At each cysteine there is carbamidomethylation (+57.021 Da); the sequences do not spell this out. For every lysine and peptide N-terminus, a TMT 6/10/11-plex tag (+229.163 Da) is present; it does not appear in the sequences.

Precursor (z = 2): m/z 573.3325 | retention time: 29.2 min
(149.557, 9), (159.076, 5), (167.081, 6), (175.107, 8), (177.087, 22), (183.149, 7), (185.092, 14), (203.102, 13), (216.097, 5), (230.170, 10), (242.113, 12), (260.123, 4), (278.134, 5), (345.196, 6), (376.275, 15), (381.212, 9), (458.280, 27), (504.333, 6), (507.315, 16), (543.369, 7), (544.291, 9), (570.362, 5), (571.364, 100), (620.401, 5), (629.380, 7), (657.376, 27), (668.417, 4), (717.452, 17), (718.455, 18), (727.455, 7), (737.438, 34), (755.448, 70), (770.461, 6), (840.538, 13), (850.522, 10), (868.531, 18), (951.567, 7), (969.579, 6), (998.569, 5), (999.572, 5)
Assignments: 177.09 (y2 +TG), 278.13 (y3 +T), 345.20 (b1 +D), 458.28 (b2 +L), 571.36 (b3 +L), 668.42 (b4 +P), 755.45 (b5 +S), 868.53 (b6 +I), 969.58 (b7 +T), 159.08 (y2-18), 260.12 (y3-18), 737.44 (b5-18), 850.52 (b6-18), 951.57 (b7-18), 543.37 (a3), 727.46 (a5), 840.54 (a6), 167.08 (int(PS-18)), 175.11 (int(TT-28)), 185.09 (int(PS)), 203.10 (int(TT)), 230.17 (whole tag)
ID: DLLPSITTG
Reliability: 99%
Modifications: only the fixed ones
Formula: C48[13C]4H89N10[15N]O17
Theoretical neutral mass: 1144.6542 Da
Precursor error: -3.3 ppm
Cleavages seen: 7 of 8
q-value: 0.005
Protein match: Glucoamylase (CTHT_0002240, G0RZA2)
Location: 424-432
Protein's organism: Chaetomium thermophilum
Peptide ends: one end was not made by the enzyme
Order not fixed by the main ion series: T8-G9

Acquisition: The sample derives from Thermochaetoides thermophila. The digest was prepared with trypsin. The mass spectrometer used was Q Exactive Plus, with HCD as the fragmentation method.